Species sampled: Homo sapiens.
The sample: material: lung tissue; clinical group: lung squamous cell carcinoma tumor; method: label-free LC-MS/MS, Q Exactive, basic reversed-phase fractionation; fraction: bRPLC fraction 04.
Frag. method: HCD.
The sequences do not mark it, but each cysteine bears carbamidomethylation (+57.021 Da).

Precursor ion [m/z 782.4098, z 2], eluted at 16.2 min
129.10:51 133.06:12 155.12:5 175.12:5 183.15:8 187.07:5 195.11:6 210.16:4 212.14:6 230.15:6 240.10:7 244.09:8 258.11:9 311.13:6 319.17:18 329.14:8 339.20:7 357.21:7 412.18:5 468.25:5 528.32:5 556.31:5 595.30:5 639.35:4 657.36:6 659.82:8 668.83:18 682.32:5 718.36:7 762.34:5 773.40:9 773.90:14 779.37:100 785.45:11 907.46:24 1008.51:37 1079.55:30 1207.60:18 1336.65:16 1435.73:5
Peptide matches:
1. KVEQATKPSFESGR (0.99)
Elemental formula: C67H110N20O23
Calculated mass: 1562.8053 Da
Protein match: RNA-binding motif protein, X chromosome (RBMX, P38159)
Taxon: Homo sapiens
Residues the ladder does not order: S9-E11, S12-G13
Interpreted peaks:
y1: 175.12
b2-18: 210.16
int TK-18: 212.14
int TK: 230.15
int EQ-18: 240.10
int EQ: 258.11
int EQA-18: 311.13
y3: 319.17
int EQA: 329.14
b3-18: 339.20
b3: 357.21
b4-17: 468.25
a5: 528.32
b5: 556.31
y11-18^2+: 595.30
b6-18: 639.35
b6: 657.36
y12-18^2+: 659.82
y12^2+: 668.83
y6: 682.32
y13^2+: 718.36
y7-17: 762.34
p-18^2+: 773.40
p-17^2+: 773.90
y7: 779.37
b7: 785.45
y8: 907.46
y9: 1008.51
y10: 1079.55
y11: 1207.60
y12: 1336.65
y13: 1435.73